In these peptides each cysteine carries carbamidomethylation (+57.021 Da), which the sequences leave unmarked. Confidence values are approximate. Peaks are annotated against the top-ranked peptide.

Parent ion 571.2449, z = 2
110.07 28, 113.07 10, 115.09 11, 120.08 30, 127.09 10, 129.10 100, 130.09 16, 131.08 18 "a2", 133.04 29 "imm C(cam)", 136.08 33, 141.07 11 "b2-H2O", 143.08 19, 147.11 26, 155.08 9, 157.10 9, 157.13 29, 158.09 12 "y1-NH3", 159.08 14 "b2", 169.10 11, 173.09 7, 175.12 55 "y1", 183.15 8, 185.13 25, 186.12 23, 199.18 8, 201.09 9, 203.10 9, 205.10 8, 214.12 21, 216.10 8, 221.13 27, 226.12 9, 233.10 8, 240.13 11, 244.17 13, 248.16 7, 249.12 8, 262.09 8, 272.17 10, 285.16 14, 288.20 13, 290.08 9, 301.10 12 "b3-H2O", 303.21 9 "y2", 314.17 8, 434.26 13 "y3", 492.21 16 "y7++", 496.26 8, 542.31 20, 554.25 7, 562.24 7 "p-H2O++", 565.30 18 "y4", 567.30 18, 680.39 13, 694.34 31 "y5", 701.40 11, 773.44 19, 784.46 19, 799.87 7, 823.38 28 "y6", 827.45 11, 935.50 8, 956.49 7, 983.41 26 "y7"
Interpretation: GTCEEMMKR (almost certain, 99%)
Mods: only the fixed ones | Chemical formula: C43H76N14O16S3 | Precursor mass error: +2.3 ppm | Share of listed intensity explained: 28% | Bonds covered: 7 of 8 | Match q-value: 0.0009 | Precursor neutral mass: 1140.475 Da | Cleavage: one end was not made by the enzyme

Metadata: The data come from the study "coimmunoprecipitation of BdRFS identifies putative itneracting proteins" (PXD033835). Species sampled: Brachypodium distachyon. The protein sample was treated with trypsin for digestion. The instrument in this experiment was Q Exactive HF; ions were fragmented by HCD.